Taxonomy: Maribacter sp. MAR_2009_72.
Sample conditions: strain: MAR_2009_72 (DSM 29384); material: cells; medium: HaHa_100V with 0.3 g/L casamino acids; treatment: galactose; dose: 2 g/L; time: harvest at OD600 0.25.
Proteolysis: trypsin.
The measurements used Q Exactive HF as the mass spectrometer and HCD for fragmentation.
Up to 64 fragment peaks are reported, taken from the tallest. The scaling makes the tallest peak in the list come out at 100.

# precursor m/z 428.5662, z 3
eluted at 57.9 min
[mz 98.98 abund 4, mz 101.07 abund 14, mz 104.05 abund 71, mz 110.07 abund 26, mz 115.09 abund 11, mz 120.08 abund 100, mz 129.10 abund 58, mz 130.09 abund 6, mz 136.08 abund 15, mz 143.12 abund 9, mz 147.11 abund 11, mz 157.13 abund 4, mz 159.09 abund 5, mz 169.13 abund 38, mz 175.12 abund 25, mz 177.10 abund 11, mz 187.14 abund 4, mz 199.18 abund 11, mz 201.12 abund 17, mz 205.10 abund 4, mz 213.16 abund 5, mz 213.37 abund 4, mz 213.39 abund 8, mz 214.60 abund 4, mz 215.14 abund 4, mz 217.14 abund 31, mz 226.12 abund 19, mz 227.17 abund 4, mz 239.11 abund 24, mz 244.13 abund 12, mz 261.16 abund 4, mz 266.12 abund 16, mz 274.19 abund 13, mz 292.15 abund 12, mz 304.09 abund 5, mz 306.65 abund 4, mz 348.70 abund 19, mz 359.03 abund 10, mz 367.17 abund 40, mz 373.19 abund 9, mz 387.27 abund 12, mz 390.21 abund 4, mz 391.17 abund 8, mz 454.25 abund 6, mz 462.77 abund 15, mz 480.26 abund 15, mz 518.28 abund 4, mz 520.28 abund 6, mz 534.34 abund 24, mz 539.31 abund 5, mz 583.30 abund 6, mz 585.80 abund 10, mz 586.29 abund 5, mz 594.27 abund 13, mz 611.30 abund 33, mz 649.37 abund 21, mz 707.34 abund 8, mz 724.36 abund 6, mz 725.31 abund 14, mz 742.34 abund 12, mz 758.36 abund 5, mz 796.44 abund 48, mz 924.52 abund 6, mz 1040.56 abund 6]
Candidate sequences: {"LMDKFDFIVR": "99%"}
Precursor error: +1.9 ppm
Bonds covered: 9 of 9
Assignments:
175.12,y1
274.19,y2
387.27,y3
534.34,y4
649.37,y5
796.44,y6
924.52,y7
462.77,y7²⁺
520.28,y8²⁺
585.80,y9²⁺
390.21,y6-NH3²⁺
454.25,y7-NH3²⁺
217.14,a2
213.16,IV internal
244.13,DK internal
104.05,immonium M
120.08,immonium F